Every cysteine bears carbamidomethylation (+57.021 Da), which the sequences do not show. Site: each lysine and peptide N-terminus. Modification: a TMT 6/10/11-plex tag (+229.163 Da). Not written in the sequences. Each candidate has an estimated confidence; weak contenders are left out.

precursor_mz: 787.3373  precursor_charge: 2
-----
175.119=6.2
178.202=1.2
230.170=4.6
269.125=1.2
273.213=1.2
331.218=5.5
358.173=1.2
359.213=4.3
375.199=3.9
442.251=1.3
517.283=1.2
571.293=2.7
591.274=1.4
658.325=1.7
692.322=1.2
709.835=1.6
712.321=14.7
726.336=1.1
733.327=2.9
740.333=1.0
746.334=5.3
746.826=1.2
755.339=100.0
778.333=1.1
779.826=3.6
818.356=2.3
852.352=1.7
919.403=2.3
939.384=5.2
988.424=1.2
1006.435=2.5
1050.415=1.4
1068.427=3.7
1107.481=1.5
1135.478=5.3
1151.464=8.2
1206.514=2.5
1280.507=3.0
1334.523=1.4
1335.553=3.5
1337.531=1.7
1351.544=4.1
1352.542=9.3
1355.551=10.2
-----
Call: EM[+15.9949]ESCTSEAER
ID confidence: secure
Next best: none close
Mods: oxidation on M2; Monoisotopic mass: 1572.6599 Da; Bond coverage: 8 of 10; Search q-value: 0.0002; Protein: Proline dehydrogenase 1, mitochondrial (Prodh, Q9WU79); Location: 158-168; Species: Mus musculus
Fragment annotation: 755.339 (precursor-CH4SO(2+)), 1151.464 (y10-CH4SO), 175.119 (y1), 331.218 (a1), 1135.478 (b8-CH4SO), 939.384 (y8), 230.170 (tag ion), 359.213 (b1), 375.199 (y3), 1068.427 (y9), 1335.553 (b10-CH4SO), 571.293 (b3-CH4SO), 1206.514 (b9-CH4SO), 1006.435 (b7-CH4SO), 818.356 (b5-CH4SO), 919.403 (b6-CH4SO), 852.352 (y7), 658.325 (b4-CH4SO), 1050.415 (y9-H2O), 591.274 (y5), 442.251 (b2-CH4SO), 358.173 (y3-NH3), 692.322 (y6), 778.333 (precursor-H2O(2+))

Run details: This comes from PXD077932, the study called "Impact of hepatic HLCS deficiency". The sample under study is from Mus musculus. Conditions of this sample: run type: fraction series; material: liver; genotype: Hlcs floxed; time: 24 h fasted; tmt mix: eGFP-injected control and iCre-injected Hlcs liver knockout; fraction: 1. Protein cleavage by trypsin. For these measurements the instrument was Orbitrap Fusion Lumos and fragmentation was done by HCD.